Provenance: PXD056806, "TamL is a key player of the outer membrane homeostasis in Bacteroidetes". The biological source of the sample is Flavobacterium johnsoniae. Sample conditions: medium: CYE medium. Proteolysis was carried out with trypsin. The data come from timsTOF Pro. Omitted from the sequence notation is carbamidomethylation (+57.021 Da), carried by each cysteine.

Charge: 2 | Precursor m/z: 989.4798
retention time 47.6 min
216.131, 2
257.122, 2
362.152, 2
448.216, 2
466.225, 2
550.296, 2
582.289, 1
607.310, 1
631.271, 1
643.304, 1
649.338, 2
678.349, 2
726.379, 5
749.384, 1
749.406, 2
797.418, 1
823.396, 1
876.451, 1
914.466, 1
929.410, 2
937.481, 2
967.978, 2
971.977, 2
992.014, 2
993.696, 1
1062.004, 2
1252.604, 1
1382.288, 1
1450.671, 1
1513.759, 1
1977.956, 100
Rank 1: SKSYFIADESTAAGQQFK
Assignment confidence: 90%
Calculated mass: 1976.9480 Da
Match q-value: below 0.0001
Source protein: Copper-binding protein MbnP-like domain-containing protein (SAMN05444388_102587, A0A1M5JL08)
Protein positions: 90-107
Protein's organism: Flavobacterium johnsoniae
Observed mass: 1976.945 Da
Stretches of unproven order: S1-K2, S3-Y4, F5-I6, D8-E9, S10-T11, Q15-K18
Assignments: 550.296 y4 | 607.310 y5 | 678.349 y6 | 749.384 y7 | 937.481 y9 | 1252.604 y12 | 216.131 b2 | 466.225 b4 | 726.379 b6 | 797.418 b7 | 448.216 b4-H2O